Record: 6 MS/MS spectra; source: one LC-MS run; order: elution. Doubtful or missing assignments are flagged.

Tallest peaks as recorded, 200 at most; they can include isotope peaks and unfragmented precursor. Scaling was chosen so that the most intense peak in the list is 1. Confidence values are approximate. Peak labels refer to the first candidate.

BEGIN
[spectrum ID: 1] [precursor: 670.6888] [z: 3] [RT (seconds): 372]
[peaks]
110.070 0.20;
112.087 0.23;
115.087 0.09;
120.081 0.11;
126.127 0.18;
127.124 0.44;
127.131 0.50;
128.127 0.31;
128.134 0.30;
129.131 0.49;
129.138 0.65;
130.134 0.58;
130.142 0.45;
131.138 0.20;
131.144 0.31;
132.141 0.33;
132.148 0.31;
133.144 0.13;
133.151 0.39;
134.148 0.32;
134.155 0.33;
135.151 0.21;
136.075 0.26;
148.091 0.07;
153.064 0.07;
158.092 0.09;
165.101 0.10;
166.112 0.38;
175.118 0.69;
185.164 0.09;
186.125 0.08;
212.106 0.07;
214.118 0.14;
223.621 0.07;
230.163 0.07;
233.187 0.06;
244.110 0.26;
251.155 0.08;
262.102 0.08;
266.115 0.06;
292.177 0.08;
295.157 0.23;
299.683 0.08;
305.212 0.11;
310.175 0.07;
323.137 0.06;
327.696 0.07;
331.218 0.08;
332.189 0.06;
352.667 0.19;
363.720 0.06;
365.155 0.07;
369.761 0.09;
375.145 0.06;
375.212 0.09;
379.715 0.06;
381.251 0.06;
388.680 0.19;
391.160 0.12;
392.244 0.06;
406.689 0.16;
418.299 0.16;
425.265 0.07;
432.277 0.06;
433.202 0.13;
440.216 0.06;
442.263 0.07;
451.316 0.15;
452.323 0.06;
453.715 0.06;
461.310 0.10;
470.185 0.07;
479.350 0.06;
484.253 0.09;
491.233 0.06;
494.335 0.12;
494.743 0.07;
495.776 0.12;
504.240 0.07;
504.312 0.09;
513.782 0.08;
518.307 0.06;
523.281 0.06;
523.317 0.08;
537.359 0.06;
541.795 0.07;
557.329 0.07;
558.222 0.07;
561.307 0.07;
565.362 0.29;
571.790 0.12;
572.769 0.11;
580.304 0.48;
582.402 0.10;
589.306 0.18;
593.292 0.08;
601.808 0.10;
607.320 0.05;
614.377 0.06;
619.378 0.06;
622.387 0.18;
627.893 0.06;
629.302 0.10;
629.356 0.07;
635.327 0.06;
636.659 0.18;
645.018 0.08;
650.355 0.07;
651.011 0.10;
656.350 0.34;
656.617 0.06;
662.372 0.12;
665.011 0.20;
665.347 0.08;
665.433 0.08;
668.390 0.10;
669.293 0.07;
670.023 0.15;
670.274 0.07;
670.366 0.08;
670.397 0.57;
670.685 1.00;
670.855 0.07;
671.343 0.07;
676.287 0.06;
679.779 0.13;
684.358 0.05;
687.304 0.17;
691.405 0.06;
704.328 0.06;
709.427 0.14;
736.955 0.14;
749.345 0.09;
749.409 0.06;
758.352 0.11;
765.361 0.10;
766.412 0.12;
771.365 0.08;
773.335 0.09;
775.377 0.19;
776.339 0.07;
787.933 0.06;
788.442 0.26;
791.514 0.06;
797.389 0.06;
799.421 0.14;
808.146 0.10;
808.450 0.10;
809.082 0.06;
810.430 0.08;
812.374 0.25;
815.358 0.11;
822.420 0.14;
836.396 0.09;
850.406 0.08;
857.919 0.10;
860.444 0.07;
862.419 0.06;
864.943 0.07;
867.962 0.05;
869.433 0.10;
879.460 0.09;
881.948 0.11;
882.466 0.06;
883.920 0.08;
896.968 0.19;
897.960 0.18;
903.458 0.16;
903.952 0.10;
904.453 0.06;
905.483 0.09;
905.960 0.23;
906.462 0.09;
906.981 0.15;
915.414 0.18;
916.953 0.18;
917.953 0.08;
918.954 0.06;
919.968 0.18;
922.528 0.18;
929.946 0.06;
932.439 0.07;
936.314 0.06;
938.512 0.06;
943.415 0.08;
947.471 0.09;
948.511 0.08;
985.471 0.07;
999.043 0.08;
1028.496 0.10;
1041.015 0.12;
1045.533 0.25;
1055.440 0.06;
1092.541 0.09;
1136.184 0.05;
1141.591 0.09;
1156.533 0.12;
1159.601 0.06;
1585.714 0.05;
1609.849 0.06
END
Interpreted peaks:
- 175.118: y1 +R
- 331.218: y2 +R
- 166.112: y2(2+)
- 589.306: y4 +EE
- 295.157: y4(2+)
- 704.328: y5 +D
- 352.667: y5(2+)
- 932.439: y7 +VE
- 1045.533: y8 +L
- 418.299: b1 +[TMTpro]-L
- 565.362: b2 +F
- 158.092: y1-NH3
- 687.304: y5-NH3
- 815.358: y6-H2O
- 915.414: y7-NH3
- 1028.496: y8-NH3
- 948.511: b5-NH3
- 537.359: a2
- 665.011: parent-NH3(3+)
- 670.685: parent(3+)
- 112.087: immonium R-NH3
- 120.081: immonium F
- 305.212: tag ion
- 126.127: tag reporter
- 127.124: tag reporter
- 127.131: tag reporter
- 128.127: tag reporter
- 128.134: tag reporter
- 129.131: tag reporter
- 129.138: tag reporter
- 130.134: tag reporter
- 130.142: tag reporter
- 131.138: tag reporter
- 131.144: tag reporter
- 132.141: tag reporter
- 132.148: tag reporter
- 133.144: tag reporter
- 133.151: tag reporter
- 134.148: tag reporter
- 134.155: tag reporter
- 135.151: tag reporter
- 665.347: parent-NH3(3+) iso1
Peptide call: [TMTpro]-LFQ[Deamidated]DRLVEDEERR
Confidence: 0.85
Mods: a TMTpro tag on the N-terminus and deamidation on Q3; Molecular formula: C80[13C]7H141N23[15N]2O29; Intensity explained: 42%

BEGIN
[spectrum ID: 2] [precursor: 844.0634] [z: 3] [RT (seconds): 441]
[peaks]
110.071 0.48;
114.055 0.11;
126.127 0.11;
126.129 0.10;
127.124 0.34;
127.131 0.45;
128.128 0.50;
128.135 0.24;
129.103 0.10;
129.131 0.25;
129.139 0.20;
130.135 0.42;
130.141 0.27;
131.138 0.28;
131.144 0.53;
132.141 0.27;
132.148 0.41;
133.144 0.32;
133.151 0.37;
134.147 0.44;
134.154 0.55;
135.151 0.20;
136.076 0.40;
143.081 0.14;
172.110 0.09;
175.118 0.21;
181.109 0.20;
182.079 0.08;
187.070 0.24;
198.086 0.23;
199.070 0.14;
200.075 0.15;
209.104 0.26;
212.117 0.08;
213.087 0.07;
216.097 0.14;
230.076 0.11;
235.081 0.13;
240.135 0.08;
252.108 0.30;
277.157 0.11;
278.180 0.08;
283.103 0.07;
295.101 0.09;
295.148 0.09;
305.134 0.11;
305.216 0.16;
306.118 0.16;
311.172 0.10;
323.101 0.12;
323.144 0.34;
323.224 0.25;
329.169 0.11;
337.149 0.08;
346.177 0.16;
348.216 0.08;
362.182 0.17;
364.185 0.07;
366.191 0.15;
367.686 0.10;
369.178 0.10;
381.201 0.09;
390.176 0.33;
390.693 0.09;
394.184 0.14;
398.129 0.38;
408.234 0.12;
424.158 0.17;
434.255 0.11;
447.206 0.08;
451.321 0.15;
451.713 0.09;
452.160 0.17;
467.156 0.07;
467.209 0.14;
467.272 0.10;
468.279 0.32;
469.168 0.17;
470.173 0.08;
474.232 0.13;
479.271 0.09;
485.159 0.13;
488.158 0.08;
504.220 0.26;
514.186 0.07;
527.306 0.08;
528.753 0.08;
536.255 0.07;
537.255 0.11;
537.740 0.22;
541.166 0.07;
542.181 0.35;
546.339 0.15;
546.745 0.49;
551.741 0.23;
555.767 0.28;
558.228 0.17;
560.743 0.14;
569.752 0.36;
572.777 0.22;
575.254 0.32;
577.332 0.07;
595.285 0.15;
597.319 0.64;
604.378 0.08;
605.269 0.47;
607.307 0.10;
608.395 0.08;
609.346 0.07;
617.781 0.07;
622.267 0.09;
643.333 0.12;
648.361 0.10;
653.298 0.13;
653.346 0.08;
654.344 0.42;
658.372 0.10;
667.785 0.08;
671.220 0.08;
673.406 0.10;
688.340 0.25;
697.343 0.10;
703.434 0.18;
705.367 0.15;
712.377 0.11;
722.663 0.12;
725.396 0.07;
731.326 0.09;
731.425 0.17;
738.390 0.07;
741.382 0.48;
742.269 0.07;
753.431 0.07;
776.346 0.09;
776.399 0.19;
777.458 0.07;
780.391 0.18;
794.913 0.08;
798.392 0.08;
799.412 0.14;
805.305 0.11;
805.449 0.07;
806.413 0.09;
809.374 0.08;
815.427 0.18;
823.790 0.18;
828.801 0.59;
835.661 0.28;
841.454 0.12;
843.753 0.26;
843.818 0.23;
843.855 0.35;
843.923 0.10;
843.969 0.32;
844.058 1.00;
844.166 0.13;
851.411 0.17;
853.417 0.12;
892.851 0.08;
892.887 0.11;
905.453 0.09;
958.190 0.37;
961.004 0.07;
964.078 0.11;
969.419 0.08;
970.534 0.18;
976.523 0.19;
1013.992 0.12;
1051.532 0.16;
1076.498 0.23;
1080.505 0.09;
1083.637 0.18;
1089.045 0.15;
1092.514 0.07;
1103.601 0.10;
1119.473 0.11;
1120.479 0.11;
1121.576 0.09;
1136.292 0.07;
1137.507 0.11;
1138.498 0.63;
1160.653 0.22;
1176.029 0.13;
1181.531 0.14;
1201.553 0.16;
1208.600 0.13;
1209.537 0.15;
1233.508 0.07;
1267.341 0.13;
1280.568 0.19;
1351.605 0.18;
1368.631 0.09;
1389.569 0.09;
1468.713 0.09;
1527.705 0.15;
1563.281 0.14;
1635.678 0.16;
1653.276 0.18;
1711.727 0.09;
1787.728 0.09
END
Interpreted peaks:
- 182.079: y1 +Y
- 390.176: y3 +HA
- 504.220: y4 +N
- 575.254: y5 +A
- 688.340: y6 +I
- 851.411: y7 +Y
- 1051.532: y9 +SL
- 468.279: b1 +[TMTpro]-Y
- 597.319: b2 +E
- 654.344: b3 +G
- 741.382: b4 +S
- 798.392: b5 +G
- 1138.498: b9
- 1209.537: b10 +A
- 1280.568: b11 +A
- 1351.605: b12 +A
- 558.228: y5-NH3
- 474.232: y8-NH3(2+)
- 780.391: b5-H2O
- 283.103: D[Dehydrated]GGA internal
- 323.144: ANH internal
- 346.177: SLY-H2O internal
- 364.185: SLY internal
- 394.184: ANHA internal
- 110.071: immonium H
- 136.076: immonium Y
- 305.216: tag ion
- 126.127: tag reporter
- 126.129: tag reporter
- 127.124: tag reporter
- 127.131: tag reporter
- 128.128: tag reporter
- 128.135: tag reporter
- 129.131: tag reporter
- 129.139: tag reporter
- 130.135: tag reporter
- 130.141: tag reporter
- 131.138: tag reporter
- 131.144: tag reporter
- 132.141: tag reporter
- 132.148: tag reporter
- 133.144: tag reporter
- 133.151: tag reporter
- 134.147: tag reporter
- 134.154: tag reporter
- 135.151: tag reporter
Peptide call: [TMTpro]-YEGSGED[Dehydrated]GGAAAQSLYIANHAY
Confidence: 0.35
Alternative assignments: [TMTpro]-YEGSGE[Dehydrated]DGGAAAQSLYIANHAY (prob. 0.35); [TMTpro]-YEGS[Dehydrated]GEDGGAAAQSLYIANHAY (prob. 0.10)
Too few site-determining ions to place the modification firmly.

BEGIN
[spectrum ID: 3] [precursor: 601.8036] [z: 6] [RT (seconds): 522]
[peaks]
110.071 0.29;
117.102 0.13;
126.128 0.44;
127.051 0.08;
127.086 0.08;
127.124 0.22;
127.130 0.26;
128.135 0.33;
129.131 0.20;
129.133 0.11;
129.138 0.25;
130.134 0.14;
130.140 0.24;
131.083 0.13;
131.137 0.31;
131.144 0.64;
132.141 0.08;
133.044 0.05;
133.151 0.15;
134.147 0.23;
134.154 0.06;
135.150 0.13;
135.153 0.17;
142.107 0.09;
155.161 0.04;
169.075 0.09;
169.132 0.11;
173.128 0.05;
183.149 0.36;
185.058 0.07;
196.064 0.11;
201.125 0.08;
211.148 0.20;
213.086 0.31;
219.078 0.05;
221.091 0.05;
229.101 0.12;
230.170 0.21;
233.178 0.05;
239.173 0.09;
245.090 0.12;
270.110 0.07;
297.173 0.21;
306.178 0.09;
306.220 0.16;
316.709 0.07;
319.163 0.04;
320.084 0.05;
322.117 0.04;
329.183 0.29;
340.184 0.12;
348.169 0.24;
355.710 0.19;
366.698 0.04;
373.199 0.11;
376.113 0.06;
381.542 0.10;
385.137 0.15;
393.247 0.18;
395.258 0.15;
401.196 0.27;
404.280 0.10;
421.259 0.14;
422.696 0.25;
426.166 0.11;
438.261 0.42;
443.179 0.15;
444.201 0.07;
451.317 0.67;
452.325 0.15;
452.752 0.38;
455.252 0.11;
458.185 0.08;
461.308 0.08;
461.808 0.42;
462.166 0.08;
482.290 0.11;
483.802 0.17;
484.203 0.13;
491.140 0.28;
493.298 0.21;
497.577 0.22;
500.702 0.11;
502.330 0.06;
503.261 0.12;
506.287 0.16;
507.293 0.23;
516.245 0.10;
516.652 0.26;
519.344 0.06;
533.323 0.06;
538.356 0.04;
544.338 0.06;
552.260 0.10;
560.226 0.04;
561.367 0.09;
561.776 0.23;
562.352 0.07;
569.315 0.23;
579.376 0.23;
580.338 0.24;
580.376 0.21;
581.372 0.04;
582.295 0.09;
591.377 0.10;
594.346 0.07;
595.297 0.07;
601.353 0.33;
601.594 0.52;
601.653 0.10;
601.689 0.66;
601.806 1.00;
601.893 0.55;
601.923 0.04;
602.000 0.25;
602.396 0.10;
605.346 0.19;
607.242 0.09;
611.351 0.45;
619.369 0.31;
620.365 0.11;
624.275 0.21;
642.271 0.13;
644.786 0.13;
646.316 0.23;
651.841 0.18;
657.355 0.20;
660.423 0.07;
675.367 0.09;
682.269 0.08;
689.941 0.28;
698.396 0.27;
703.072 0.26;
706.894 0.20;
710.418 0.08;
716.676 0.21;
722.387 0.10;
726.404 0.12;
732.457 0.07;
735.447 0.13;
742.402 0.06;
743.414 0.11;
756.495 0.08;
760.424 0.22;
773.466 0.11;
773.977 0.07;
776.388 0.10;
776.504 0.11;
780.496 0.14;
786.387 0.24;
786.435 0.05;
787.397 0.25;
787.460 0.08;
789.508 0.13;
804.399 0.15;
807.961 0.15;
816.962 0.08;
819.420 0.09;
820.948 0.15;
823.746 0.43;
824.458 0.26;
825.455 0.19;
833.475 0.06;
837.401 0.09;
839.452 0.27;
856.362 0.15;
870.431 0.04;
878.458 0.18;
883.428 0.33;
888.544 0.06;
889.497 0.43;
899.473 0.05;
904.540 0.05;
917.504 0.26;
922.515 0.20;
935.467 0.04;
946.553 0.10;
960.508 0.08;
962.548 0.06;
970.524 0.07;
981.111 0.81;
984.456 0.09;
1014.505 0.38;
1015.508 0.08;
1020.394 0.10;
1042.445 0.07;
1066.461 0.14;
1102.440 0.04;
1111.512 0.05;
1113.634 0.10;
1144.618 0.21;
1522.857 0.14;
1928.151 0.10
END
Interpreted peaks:
- 451.317: y1 +K[TMTpro]
- 611.351: y2 +C[Carbamidomethyl]
- 306.178: y2(2+)
- 710.418: y3 +V
- 355.710: y3(2+)
- 506.287: b3 +[TMTpro]-GSG
- 619.369: b4 +I
- 732.457: b5 +I
- 888.544: b7 +VG
- 452.752: y5-H2O(2+)
- 935.467: y10-H2O(2+)
- 591.377: a4
- 601.806: parent(6+)
- 126.128: tag reporter
- 127.124: tag reporter
- 127.130: tag reporter
- 128.135: tag reporter
- 129.131: tag reporter
- 129.133: tag reporter
- 129.138: tag reporter
- 130.134: tag reporter
- 130.140: tag reporter
- 131.137: tag reporter
- 131.144: tag reporter
- 132.141: tag reporter
- 133.151: tag reporter
- 134.147: tag reporter
- 134.154: tag reporter
- 135.150: tag reporter
- 135.153: tag reporter
- 452.325: y1 iso1
Peptide call: [TMTpro]-GSGIIVGPDDSAVDMDEC[Carbamidomethyl]K[TMTpro]EPDVC[Carbamidomethyl]K[TMTpro]
Confidence: 0.80

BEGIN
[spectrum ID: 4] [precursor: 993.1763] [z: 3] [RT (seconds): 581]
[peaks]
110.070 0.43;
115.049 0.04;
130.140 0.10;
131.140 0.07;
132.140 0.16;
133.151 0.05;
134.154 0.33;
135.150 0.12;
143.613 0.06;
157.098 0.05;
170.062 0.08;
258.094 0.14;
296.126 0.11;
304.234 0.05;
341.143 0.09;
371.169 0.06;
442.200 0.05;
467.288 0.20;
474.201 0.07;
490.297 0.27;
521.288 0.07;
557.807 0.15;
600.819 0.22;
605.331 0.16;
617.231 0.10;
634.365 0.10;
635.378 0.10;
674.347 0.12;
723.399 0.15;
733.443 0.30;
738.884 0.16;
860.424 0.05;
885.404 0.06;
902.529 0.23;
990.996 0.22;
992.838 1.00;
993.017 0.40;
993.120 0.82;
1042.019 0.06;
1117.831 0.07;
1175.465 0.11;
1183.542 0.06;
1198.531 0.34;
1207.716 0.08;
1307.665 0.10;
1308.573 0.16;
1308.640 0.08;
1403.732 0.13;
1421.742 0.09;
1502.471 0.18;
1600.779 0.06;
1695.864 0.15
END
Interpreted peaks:
- 490.297: y4
- 605.331: y5 +D
- 521.288: b2 +[TMTpro]-ES
- 634.365: b3 +I
- 733.443: b4 +V
- 992.838: parent(3+)
- 130.140: tag reporter
- 131.140: tag reporter
- 132.140: tag reporter
- 133.151: tag reporter
- 134.154: tag reporter
- 135.150: tag reporter
Peptide call: [TMTpro]-ESIVVM[Oxidation]ESSFQITEETQIDTTLR isolated at M+1
Confidence: 0.50

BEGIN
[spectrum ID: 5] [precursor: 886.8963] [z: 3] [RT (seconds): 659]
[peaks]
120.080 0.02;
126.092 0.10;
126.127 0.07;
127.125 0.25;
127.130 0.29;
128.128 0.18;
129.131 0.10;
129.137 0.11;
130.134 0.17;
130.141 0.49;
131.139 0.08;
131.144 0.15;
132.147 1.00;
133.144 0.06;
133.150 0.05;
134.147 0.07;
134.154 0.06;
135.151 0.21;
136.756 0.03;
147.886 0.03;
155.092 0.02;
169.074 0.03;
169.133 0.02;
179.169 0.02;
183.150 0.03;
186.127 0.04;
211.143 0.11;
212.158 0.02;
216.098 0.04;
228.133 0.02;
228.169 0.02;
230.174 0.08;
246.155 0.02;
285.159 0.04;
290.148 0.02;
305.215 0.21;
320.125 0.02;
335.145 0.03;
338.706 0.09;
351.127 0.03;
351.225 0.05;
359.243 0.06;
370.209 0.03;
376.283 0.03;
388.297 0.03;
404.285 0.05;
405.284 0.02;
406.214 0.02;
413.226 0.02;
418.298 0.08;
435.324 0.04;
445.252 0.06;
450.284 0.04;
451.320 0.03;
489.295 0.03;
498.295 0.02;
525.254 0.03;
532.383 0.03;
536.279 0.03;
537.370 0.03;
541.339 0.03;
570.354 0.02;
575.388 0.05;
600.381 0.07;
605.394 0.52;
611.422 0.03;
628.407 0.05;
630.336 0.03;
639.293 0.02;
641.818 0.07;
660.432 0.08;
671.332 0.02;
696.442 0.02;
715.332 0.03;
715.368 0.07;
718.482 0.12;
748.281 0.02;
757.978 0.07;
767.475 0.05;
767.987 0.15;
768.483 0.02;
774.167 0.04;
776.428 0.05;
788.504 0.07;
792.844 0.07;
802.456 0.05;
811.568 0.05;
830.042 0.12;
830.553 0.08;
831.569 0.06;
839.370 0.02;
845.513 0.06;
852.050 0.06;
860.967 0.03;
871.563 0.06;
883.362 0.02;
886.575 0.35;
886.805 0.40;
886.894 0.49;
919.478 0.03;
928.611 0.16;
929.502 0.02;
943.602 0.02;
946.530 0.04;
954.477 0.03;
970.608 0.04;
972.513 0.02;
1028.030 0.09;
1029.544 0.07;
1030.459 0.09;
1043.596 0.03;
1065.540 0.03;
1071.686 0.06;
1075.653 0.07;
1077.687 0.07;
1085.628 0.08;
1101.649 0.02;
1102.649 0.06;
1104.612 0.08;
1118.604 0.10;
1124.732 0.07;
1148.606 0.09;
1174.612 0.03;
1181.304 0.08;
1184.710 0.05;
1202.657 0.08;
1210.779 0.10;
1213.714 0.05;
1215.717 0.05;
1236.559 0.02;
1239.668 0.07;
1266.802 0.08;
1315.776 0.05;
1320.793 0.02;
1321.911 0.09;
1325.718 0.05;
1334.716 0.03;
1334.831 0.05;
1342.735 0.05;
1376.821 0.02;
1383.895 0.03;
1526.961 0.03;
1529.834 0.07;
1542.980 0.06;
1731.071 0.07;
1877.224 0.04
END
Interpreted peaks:
- 451.320: y1 +K[TMTpro]
- 605.394: y3 +GP
- 718.482: y4 +I
- 831.569: y5 +L
- 928.611: y6 +P
- 1124.732: y8 +PV
- 418.298: b1 +[TMTpro]-L
- 575.388: b2 +R[Deamidated]
- 788.504: b4 +NV
- 1102.649: b7 +SNL
- 767.987: b8(2+) +K[TMTpro]
- 1731.071: b10 +PV
- 351.225: y4-NH3(2+)
- 1085.628: b7-NH3
- 886.894: parent(3+)
- 660.432: NLK[TMTpro] internal
- 305.215: tag ion
- 126.127: tag reporter
- 127.125: tag reporter
- 127.130: tag reporter
- 128.128: tag reporter
- 129.131: tag reporter
- 129.137: tag reporter
- 130.134: tag reporter
- 130.141: tag reporter
- 131.139: tag reporter
- 131.144: tag reporter
- 132.147: tag reporter
- 133.144: tag reporter
- 133.150: tag reporter
- 134.147: tag reporter
- 134.154: tag reporter
- 135.151: tag reporter
- 768.483: b8(2+) iso1
Peptide call: [TMTpro]-LR[Deamidated]NVSNLK[TMTpro]PVPLIGPK[TMTpro]
Confidence: 0.85
Mods: a TMTpro tag on the N-terminus, citrullination on R2, a TMTpro tag on K8 and a TMTpro tag on K16; Molecular formula: C104[13C]21H215N25[15N]6O30; Intensity explained: 50%; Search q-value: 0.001

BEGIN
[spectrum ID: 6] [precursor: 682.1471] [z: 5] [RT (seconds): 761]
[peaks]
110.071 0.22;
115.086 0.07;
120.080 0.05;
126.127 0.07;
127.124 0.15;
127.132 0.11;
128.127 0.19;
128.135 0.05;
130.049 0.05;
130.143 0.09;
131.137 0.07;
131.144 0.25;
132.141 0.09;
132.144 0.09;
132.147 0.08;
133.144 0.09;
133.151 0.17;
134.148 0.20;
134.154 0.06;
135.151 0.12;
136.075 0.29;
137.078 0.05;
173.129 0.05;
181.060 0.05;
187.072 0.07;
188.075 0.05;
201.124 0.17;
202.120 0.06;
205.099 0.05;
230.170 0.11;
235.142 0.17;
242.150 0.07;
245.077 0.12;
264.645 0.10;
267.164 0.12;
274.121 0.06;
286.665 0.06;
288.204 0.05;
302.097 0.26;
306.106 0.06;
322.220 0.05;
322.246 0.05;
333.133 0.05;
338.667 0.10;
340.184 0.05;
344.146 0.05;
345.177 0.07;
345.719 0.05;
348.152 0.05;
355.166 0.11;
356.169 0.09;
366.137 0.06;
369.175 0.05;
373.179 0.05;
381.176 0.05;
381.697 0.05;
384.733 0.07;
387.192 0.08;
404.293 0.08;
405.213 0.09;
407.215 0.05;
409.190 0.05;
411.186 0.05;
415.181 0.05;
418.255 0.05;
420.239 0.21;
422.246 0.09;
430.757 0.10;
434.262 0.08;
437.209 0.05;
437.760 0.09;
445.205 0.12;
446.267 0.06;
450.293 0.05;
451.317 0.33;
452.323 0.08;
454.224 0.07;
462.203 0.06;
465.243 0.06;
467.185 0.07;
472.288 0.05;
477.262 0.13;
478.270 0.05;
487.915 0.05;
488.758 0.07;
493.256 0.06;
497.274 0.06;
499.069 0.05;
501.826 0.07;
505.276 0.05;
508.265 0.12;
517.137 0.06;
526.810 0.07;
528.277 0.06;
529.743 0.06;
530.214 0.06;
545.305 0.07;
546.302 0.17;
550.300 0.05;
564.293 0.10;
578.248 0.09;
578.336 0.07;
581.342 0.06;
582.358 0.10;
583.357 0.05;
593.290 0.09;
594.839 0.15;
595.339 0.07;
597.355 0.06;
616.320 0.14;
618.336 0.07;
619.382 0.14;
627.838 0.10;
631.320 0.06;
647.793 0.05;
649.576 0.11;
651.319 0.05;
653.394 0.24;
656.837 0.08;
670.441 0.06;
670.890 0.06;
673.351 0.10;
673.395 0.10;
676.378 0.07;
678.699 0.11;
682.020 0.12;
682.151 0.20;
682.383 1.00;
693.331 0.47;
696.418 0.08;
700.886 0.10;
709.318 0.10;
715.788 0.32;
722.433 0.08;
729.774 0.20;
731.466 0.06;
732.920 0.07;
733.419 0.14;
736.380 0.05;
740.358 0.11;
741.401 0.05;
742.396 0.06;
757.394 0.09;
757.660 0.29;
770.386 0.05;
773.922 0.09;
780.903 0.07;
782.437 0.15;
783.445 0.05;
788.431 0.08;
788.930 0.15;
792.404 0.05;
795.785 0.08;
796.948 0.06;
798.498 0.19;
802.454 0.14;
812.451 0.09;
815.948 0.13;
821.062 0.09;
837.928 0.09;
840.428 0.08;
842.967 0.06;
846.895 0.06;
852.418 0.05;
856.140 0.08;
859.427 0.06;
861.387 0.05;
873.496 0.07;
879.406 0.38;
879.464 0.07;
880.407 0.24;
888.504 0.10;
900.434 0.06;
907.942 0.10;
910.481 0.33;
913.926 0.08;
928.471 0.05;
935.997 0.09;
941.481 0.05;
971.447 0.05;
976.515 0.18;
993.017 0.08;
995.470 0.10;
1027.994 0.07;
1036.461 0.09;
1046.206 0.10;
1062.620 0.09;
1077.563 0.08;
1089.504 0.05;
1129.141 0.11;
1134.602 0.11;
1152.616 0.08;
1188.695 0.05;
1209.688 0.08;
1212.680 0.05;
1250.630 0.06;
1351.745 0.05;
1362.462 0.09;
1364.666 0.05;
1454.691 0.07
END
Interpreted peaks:
- 451.317: y1 +K[TMTpro]
- 582.358: y2 +M
- 653.394: y3 +A
- 782.437: y4 +E
- 976.515: y6 +GH
- 488.758: y6(2+)
- 545.305: y7(2+) +L
- 594.839: y8(2+) +V
- 1351.745: y9 +Y
- 676.378: y9(2+)
- 732.920: y10(2+) +L
- 796.948: y11(2+) +Q
- 420.239: b1 +[TMTpro]-N[Deamidated]
- 477.262: b2 +G
- 564.293: b3 +S
- 693.331: b4 +E
- 879.406: b6 +AD
- 788.431: y11-NH3(2+)
- 861.387: b6-H2O
- 1089.504: b8-H2O
- 302.097: DEG internal
- 344.146: DID internal
- 405.213: QLY internal
- 415.181: ADID internal
- 437.209: LGHE internal
- 110.071: immonium H
- 136.075: immonium Y
- 126.127: tag reporter
- 127.124: tag reporter
- 127.132: tag reporter
- 128.127: tag reporter
- 128.135: tag reporter
- 130.143: tag reporter
- 131.137: tag reporter
- 131.144: tag reporter
- 132.141: tag reporter
- 132.144: tag reporter
- 132.147: tag reporter
- 133.144: tag reporter
- 133.151: tag reporter
- 134.148: tag reporter
- 134.154: tag reporter
- 135.151: tag reporter
- 137.078: immonium Y iso1
- 452.323: y1 iso1
- 478.270: b2 iso1
- 583.357: y2 iso1
- 595.339: y8(2+) iso1
- 733.419: y10(2+) iso1
- 783.445: y4 iso1
- 788.930: y11-NH3(2+) iso1
- 880.407: b6 iso1
Peptide call: [TMTpro]-N[Deamidated]GSEADIDEGLYSRQLYVLGHEAMK[TMTpro] isolated at M+2
Confidence: 0.85
Mods: a TMTpro tag on the N-terminus, deamidation on N1 and a TMTpro tag on K25; Molecular formula: C136[13C]14H236N34[15N]4O49S; Intensity explained: 34%

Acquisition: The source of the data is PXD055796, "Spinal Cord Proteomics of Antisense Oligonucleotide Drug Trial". Sample source (organism): Homo sapiens. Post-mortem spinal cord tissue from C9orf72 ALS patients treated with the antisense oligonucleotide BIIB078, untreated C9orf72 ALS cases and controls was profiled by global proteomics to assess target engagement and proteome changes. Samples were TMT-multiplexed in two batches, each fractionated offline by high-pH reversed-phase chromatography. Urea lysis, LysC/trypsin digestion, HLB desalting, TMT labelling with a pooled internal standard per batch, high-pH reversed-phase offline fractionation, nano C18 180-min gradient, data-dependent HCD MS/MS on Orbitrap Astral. enzyme=trypsin. Tandem mass spectra were obtained on Orbitrap Astral by means of HCD fragmentation.